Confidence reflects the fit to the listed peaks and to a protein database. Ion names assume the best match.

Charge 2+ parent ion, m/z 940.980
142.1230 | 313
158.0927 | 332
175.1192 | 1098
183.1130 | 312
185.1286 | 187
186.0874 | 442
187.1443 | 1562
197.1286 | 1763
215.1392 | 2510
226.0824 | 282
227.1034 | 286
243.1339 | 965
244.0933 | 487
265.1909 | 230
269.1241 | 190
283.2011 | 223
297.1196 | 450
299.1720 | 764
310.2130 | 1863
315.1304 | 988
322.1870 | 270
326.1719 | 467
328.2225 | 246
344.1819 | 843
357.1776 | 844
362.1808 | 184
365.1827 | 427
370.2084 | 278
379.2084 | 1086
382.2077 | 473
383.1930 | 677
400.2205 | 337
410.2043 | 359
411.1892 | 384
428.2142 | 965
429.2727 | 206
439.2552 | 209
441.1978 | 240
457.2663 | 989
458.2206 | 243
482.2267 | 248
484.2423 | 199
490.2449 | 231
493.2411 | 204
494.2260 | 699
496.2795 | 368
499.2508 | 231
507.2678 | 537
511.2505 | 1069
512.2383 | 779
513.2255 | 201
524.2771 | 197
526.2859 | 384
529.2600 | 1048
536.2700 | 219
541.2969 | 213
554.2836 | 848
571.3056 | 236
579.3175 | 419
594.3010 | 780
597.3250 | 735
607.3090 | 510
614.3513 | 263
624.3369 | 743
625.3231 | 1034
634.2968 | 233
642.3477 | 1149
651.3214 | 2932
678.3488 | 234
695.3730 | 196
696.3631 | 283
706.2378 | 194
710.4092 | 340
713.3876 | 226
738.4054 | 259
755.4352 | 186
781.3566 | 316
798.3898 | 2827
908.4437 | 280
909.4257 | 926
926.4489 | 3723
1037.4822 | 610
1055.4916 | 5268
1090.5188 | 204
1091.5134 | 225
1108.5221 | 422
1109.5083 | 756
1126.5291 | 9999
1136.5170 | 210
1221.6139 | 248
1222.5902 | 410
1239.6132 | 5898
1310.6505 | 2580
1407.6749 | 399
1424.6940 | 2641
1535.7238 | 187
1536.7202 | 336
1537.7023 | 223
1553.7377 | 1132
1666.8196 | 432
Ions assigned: y1 +R = 175.1192 | y2 +F = 322.1870 | y3 +G = 379.2084 | y4 +Q = 507.2678 | y5 +S = 594.3010 | y6 +G = 651.3214 | y7 +F = 798.3898 | y8 +Q = 926.4489 | y9 +E = 1055.4916 | y10 +A = 1126.5291 | y11 +L = 1239.6132 | y12 +A = 1310.6505 | y13 +N = 1424.6940 | y14 +E = 1553.7377 | y15 +L = 1666.8196 | b2 +IT = 215.1392 | b3 +L = 328.2225 | b4 +E = 457.2663 | b5 +N = 571.3056 | b6 +A = 642.3477 | b7 +L = 755.4352 | y1-NH3 = 158.0927 | y3-NH3 = 362.1808 | y4-NH3 = 490.2449 | y6-NH3 = 634.2968 | y7-NH3 = 781.3566 | y8-H2O = 908.4437 | y8-NH3 = 909.4257 | y9-H2O = 1037.4822 | y10-H2O = 1108.5221 | y10-NH3 = 1109.5083 | y11-NH3 = 1222.5902 | y13-NH3 = 1407.6749 | y14-H2O = 1535.7238 | y14-NH3 = 1536.7202 | b2-H2O = 197.1286 | b3-H2O = 310.2130 | b4-H2O = 439.2552 | b5-NH3 = 554.2836 | b6-H2O = 624.3369 | b6-NH3 = 625.3231 | b7-NH3 = 738.4054 | a2 = 187.1443 | a4 = 429.2727 | a6 = 614.3513 | int AL = 185.1286 | int NA = 186.0874 | int EN-H2O = 226.0824 | int LE = 243.1339 | int EN = 244.0933 | int ENA-H2O = 297.1196 | int NAL = 299.1720 | int ENA = 315.1304 | int TLE-H2O = 326.1719 | int TLE = 344.1819 | int LEN = 357.1776 | int NALA = 370.2084 | int LENA = 428.2142
Suggested sequence: ITLENALAEQFGSQGFR
Probability: 0.99
Next best: none
PTMs: none
Formula: C83H129N23O27
Theoretical neutral mass: 1879.9428 Da
Share of listed intensity explained: 82%
Protein: Lipoprotein, putative (VC_2298, Q9KPR8)
Position in protein: 92-108
Taxon: Vibrio cholerae
Observed mass: 1879.945 Da
Stretches of unproven order: I1-T2

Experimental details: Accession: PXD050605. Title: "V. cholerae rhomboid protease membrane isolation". Sample: Vibrio cholerae O1 biovar El Tor str. N16961. Recorded for this sample: strain: N16961; material: membrane fraction; fraction: gel band 10. Peptides were produced with trypsin as the protease. MS/MS acquired on Orbitrap Fusion Lumos.